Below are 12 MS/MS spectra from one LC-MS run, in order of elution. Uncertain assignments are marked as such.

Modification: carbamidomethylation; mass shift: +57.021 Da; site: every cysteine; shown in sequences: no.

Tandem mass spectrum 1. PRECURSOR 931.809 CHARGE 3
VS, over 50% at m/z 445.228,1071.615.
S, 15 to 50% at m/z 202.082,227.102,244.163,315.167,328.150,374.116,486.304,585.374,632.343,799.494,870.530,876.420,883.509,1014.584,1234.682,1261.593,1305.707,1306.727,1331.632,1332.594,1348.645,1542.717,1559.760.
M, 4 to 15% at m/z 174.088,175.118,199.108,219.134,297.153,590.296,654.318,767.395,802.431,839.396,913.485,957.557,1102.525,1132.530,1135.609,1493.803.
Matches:
#1 NSLEEFRPEASAR(+0.98)AYGGSATIVNKPK [confident, 98%]
Marked peaks: 244.163 [y2 +PK], 486.304 [y4 +NK], 585.374 [y5 +V], 799.494 [y7 +TI], 870.530 [y8 +A], 957.557 [y9 +S], 1014.584 [y10 +G], 1071.615 [y11 +G], 1234.682 [y12 +Y], 1305.707 [y13 +A], 202.082 [b2 +NS], 315.167 [b3 +L], 876.420 [b7], 1102.525 [b9 +PE], 1331.632 [b12 +ASA], 1559.760 [b14 +R(+0.98)A], 802.431 [y16-NH3 2+], 297.153 [b3-H2O], 1542.717 [b14-NH3], 174.088 [a2], 199.108 [PE-CO internal], 227.102 [PE internal]

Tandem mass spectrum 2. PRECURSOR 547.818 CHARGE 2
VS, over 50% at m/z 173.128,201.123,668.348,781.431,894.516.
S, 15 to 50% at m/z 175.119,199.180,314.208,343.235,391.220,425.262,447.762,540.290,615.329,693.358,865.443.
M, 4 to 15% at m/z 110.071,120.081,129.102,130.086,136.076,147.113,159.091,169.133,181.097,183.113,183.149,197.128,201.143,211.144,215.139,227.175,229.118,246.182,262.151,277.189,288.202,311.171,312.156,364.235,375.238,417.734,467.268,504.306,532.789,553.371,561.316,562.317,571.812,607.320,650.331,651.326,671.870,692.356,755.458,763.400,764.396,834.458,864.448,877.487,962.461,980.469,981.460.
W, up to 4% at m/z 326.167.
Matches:
#1 SILLQDHIR [confident, 99%]
Marked peaks: 175.119 [y1 +R], 288.202 [y2 +I], 425.262 [y3 +H], 540.290 [y4 +D], 668.348 [y5 +Q], 781.431 [y6 +L], 391.220 [y6 2+], 894.516 [y7 +L], 447.762 [y7 2+], 504.306 [y8 2+ +I], 201.123 [b2 +SI], 314.208 [b3 +L], 651.326 [y5-NH3], 326.167 [y5-NH3 2+], 877.487 [y7-NH3], 183.113 [b2-H2O], 173.128 [a2], 199.180 [IL-CO internal], 227.175 [IL internal], 110.071 [imm(H)]

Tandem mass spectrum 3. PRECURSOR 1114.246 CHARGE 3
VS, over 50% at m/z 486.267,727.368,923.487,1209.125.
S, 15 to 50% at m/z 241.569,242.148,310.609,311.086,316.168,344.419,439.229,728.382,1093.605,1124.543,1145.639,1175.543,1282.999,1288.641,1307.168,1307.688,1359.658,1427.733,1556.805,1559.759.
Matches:
#1 MALLQEFASRPLGAAPQAEHQGLPVPGSPGGQK isolated at M+1 [possible, 60%]
Marked peaks: 486.267 [y5], 727.368 [y8 +PGS], 923.487 [y10 +PV], 1093.605 [y12 +GL], 316.168 [b3 +MAL], 1556.805 [b15], 1209.125 [b23 2+], 1307.168 [b25 2+ +PV], 1427.733 [b28 2+ +PGS], 242.148 [LQ internal]

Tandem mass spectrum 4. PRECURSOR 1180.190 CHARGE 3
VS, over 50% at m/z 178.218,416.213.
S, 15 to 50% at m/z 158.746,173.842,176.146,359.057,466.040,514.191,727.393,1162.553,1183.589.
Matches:
#1 DTESGWDDTAVVNDLSSTSSGTESGPQSPLTPDGK isolated at M+1 [possible, 60%]
Marked peaks: 416.213 [y4], 727.393 [y7 +PLT], 1183.589 [y12]

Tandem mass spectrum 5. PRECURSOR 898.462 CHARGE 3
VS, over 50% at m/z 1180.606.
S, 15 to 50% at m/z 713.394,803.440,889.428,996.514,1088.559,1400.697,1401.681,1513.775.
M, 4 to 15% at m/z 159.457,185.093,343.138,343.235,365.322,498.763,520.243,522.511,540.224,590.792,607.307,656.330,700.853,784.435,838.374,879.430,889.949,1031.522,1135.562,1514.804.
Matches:
#1 LAN(+0.98)GLHPVPMGPSGALPSPDAPCLPVK [likely, 80%]
Marked peaks: 343.235 [y3 +PVK], 713.394 [y6 +PCL], 784.435 [y7 +A], 996.514 [y9 +PD], 498.763 [y9 2+], 1180.606 [y11 +PS], 803.440 [b8], 1031.522 [b10 +PM], 1088.559 [b11 +G], 1400.697 [b15], 700.853 [b15 2+], 1513.775 [b16 +L], 656.330 [b14-H2O 2+], 185.093 [PS internal]

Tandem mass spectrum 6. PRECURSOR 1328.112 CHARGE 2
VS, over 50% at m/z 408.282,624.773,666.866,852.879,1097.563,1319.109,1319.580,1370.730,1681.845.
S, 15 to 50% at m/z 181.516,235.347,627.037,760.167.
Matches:
#1 CPEETPVCHSSPWLSPLASMVGGR isolated at M+1 [possible, 60%]
Marked peaks: 1370.730 [y13], 1681.845 [y16 +HSS], 1319.109 [precursor-NH3 2+]

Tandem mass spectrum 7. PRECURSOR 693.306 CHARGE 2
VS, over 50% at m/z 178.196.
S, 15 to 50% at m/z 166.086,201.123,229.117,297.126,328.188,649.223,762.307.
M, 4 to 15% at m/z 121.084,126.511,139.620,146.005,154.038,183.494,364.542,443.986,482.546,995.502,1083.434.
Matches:
#1 EVVLSSNNMDMF [probable, 85%]
Marked peaks: 166.086 [y1 +F], 297.126 [y2 +M], 229.117 [b2 +EV], 328.188 [b3 +V], 201.123 [a2]

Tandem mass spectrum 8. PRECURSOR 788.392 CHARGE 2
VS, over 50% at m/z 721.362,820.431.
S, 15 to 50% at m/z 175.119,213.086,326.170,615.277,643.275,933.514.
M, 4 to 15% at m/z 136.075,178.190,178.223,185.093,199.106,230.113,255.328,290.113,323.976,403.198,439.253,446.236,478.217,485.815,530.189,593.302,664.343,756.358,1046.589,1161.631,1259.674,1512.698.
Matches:
#1 N(-17.03)GYPDLIVGAFGVDR [likely, 70%]
Marked peaks: 175.119 [y1 +R], 446.236 [y4 +GVD], 593.302 [y5 +F], 664.343 [y6 +A], 721.362 [y7 +G], 820.431 [y8 +V], 933.514 [y9 +I], 1046.589 [y10 +L], 1161.631 [y11 +D], 530.189 [b5], 643.275 [b6 +L], 756.358 [b7 +I], 290.113 [a3], 615.277 [a6], 185.093 [PD-CO internal], 213.086 [PD internal], 326.170 [PDL internal], 439.253 [PDLI internal], 136.075 [imm(Y)]

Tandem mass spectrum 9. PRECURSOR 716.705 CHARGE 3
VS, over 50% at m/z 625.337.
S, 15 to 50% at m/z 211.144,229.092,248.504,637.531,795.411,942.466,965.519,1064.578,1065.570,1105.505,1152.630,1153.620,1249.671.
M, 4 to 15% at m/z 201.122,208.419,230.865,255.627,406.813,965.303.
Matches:
#1 NNEDISIIPPLFTVSVD(-18.01)HR [unlikely, 15%]
#2 NNEDISIIPPLFT(-18.01)VSVDHR [unlikely, 10%]
#3 NNEDISIIPPLFTVS(-18.01)VDHR [unlikely, 10%]
The site of the modification is ambiguous.
Marked peaks for the first candidate: 795.411 [y7], 942.466 [y8 +F], 1152.630 [y10 +PL], 1249.671 [y11 +P], 625.337 [y11 2+], 229.092 [b2 +NN], 201.122 [IS internal], 211.144 [IP internal]

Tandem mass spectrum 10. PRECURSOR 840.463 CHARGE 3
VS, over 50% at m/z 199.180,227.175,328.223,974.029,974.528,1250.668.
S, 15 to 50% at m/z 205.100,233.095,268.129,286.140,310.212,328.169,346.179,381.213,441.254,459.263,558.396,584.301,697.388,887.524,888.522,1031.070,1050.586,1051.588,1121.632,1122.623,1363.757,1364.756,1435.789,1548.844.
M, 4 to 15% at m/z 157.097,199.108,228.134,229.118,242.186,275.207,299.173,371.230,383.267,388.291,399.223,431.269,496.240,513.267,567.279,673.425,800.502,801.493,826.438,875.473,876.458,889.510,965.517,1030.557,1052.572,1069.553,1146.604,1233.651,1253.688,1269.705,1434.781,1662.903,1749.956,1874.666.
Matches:
#1 IITMLPTSIN(+0.98)AIEAYSGANGILKK [likely, 70%]
#2 IITMLPTSINAIEAYSGAN(+0.98)GILKK [unlikely, 5%]
The site of the modification is ambiguous.
Marked peaks for the first candidate: 275.207 [y2 +KK], 388.291 [y3 +L], 558.396 [y5 +GI], 800.502 [y8 +GAN], 887.524 [y9 +S], 1050.586 [y10 +Y], 1121.632 [y11 +A], 1250.668 [y12 +E], 1363.757 [y13 +I], 1434.781 [y14 +A], 1662.903 [y16 +IN(+0.98)], 1749.956 [y17 +S], 875.473 [y17 2+], 974.528 [y19 2+ +PT], 1031.070 [y20 2+ +L], 227.175 [b2 +II], 328.223 [b3 +T], 459.263 [b4 +M], 1269.705 [b12], 1233.651 [y12-NH3], 965.517 [y19-H2O 2+], 310.212 [b3-H2O], 441.254 [b4-H2O], 199.180 [a2], 431.269 [a4], 199.108 [PT internal], 205.100 [TM-CO internal], 229.118 [IN(+0.98) internal], 233.095 [TM internal], 242.186 [LK internal], 268.129 [PTS-H2O internal], 286.140 [PTS internal], 328.169 [ITM-H2O internal], 346.179 [ITM internal], 399.223 [LPTS internal], 888.522 [y9 M+1], 1051.588 [y10 M+1], 1364.756 [y13 M+1], 1435.789 [y14 M+1]

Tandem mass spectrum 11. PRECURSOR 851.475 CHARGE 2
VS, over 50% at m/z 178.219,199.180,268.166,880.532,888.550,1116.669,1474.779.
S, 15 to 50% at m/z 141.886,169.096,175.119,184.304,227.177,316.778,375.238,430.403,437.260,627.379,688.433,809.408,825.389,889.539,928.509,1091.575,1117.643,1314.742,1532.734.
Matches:
#1 LIDDQDISISLLSLR isolated at M+1 [probable, 90%]
Marked peaks: 175.119 [y1 +R], 375.238 [y3 +SL], 688.433 [y6 +SLL], 888.550 [y8 +SI], 1116.669 [y10 +DI], 1474.779 [y13 +DDQ], 227.177 [b2 +LI], 199.180 [a2]

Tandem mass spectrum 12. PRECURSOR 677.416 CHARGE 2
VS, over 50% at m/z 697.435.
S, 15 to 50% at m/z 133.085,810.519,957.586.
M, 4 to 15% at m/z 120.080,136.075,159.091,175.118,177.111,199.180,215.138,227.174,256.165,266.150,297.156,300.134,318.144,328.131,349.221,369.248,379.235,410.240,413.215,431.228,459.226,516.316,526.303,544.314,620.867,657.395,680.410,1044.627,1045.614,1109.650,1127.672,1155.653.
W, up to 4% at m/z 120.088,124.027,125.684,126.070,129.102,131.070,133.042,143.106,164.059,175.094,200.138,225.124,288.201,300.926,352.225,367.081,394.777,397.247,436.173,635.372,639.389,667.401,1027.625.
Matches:
#1 LLT(-18.01)SFLPAQLLR [probable, 85%]
Marked peaks: 175.118 [y1 +R], 288.201 [y2 +L], 697.435 [y6], 349.221 [y6 2+], 810.519 [y7 +L], 957.586 [y8 +F], 1044.627 [y9 +S], 1127.672 [y10 +T(-18.01)], 620.867 [y11 2+ +L], 227.174 [b2 +LL], 397.247 [b4 +T(-18.01)S], 544.314 [b5 +F], 657.395 [b6 +L], 680.410 [y6-NH3], 1109.650 [y10-H2O], 379.235 [b4-H2O], 526.303 [b5-H2O], 639.389 [b6-H2O], 199.180 [a2], 369.248 [a4], 516.316 [a5], 297.156 [PAQ internal], 300.134 [T(-18.01)SF-H2O internal], 318.144 [T(-18.01)SF internal], 410.240 [LPAQ internal], 431.228 [LT(-18.01)SF internal], 120.080 [imm(F)]

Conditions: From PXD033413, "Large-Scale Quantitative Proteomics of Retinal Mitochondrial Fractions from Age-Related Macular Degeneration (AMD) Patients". The sample was prepared from Homo sapiens. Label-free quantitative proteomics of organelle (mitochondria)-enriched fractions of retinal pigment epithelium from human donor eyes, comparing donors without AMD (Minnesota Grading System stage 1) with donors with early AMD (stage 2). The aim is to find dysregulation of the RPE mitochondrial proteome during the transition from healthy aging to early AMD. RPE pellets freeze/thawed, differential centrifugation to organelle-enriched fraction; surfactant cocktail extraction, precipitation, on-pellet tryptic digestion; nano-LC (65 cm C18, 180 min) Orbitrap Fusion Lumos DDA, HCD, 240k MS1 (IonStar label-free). Experimental condition: material: retinal pigment epithelium, organelle-enriched fraction; clinical group: no AMD (Minnesota Grading System stage 1). Proteolysis was carried out with trypsin. Tandem mass spectra were obtained on Orbitrap Fusion Lumos.